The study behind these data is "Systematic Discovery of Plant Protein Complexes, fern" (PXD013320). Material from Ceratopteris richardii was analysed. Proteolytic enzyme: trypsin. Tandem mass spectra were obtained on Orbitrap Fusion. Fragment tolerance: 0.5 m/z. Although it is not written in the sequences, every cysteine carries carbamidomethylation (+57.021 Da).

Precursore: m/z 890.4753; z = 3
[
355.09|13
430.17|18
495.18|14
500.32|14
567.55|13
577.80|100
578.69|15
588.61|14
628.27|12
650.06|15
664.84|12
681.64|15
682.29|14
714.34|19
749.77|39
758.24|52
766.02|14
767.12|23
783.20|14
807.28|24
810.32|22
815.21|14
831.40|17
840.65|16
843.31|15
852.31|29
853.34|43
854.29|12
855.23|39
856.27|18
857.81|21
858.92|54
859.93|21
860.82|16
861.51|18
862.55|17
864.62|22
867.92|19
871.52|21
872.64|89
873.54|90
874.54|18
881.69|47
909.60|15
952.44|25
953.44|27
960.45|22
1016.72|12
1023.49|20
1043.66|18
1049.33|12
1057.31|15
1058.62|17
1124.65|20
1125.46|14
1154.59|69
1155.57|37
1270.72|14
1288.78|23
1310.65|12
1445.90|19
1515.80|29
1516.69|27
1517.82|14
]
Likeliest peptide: VEVKEPVATPPPAEAPPPPQPEPAPK (90%)
Monoisotopic mass: 2668.4112 Da
Error: -2.7 ppm
Intensity explained: 36%
Cleavages seen: 8 of 25
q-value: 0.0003
From protein: Uncharacterized protein (KP509_09G022000, A0A8T2TYN5)
Location: 216-241
Observed mass: 2668.404 Da
Explained peaks:
[
355.09|13 [none]
430.17|18 [none]
495.18|14 [none]
500.32|14 [none]
567.55|13 [none]
577.80|100 [y11++]
578.69|15 [none]
588.61|14 [none]
628.27|12 [none]
650.06|15 [none]
664.84|12 [none]
681.64|15 [none]
682.29|14 [b6]
714.34|19 [none]
749.77|39 [none]
758.24|52 [b15++]
766.02|14 [none]
767.12|23 [none]
783.20|14 [none]
807.28|24 [none]
810.32|22 [y16++]
815.21|14 [none]
831.40|17 [none]
840.65|16 [none]
843.31|15 [none]
852.31|29 [b8]
853.34|43 [none]
854.29|12 [none]
855.23|39 [b17++]
856.27|18 [none]
857.81|21 [none]
858.92|54 [y17++]
859.93|21 [none]
860.82|16 [none]
861.51|18 [none]
862.55|17 [none]
864.62|22 [none]
867.92|19 [none]
871.52|21 [none]
872.64|89 [none]
873.54|90 [none]
874.54|18 [none]
881.69|47 [none]
909.60|15 [y18++]
952.44|25 [b19++]
953.44|27 [b9]
960.45|22 [y9]
1016.72|12 [b20++]
1023.49|20 [none]
1043.66|18 [none]
1049.33|12 [none]
1057.31|15 [none]
1058.62|17 [none]
1124.65|20 [none]
1125.46|14 [none]
1154.59|69 [y11]
1155.57|37 [y11 13C]
1270.72|14 [none]
1288.78|23 [none]
1310.65|12 [none]
1445.90|19 [none]
1515.80|29 [b15]
1516.69|27 [b15 13C]
1517.82|14 [none]
]